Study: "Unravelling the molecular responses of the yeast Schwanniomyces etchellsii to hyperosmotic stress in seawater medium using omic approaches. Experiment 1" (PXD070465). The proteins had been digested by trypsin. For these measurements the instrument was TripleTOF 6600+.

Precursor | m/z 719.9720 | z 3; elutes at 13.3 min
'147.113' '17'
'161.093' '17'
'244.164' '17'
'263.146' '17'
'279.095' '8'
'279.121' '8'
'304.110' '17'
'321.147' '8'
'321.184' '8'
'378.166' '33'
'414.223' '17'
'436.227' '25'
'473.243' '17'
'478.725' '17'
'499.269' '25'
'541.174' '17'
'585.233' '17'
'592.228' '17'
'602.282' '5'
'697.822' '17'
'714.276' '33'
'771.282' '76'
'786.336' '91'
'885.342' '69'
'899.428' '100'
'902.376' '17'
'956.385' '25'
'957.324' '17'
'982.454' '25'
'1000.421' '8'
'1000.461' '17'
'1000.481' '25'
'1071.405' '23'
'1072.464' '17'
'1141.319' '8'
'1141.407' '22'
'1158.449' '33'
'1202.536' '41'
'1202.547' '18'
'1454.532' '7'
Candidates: {"YVVHGDDITSDANGEDC[Carbamidomethyl]YK": 0.99}
Mods: carbamidomethylation on C17 | Theoretical neutral mass: 2156.8957 Da | Share of listed intensity explained: 55% | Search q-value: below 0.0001 | Observed mass: 2156.894 Da
Peak assignments:
'147.113' '17' <y1>
'161.093' '17' <?>
'244.164' '17' <?>
'263.146' '17' <?>
'279.095' '8' <?>
'279.121' '8' <?>
'304.110' '17' <?>
'321.147' '8' <?>
'321.184' '8' <?>
'378.166' '33' <?>
'414.223' '17' <?>
'436.227' '25' <?>
'473.243' '17' <?>
'478.725' '17' <?>
'499.269' '25' <b4>
'541.174' '17' <?>
'585.233' '17' <y4>
'592.228' '17' <?>
'602.282' '5' <?>
'697.822' '17' <?>
'714.276' '33' <y5>
'771.282' '76' <?>
'786.336' '91' <b7>
'885.342' '69' <y7>
'899.428' '100' <b8>
'902.376' '17' <?>
'956.385' '25' <y8>
'957.324' '17' <?>
'982.454' '25' <b9-H2O>
'1000.421' '8' <?>
'1000.461' '17' <?>
'1000.481' '25' <b9>
'1071.405' '23' <y9>
'1072.464' '17' <?>
'1141.319' '8' <?>
'1141.407' '22' <y10-NH3>
'1158.449' '33' <y10>
'1202.536' '41' <b11>
'1202.547' '18' <?>
'1454.532' '7' <?>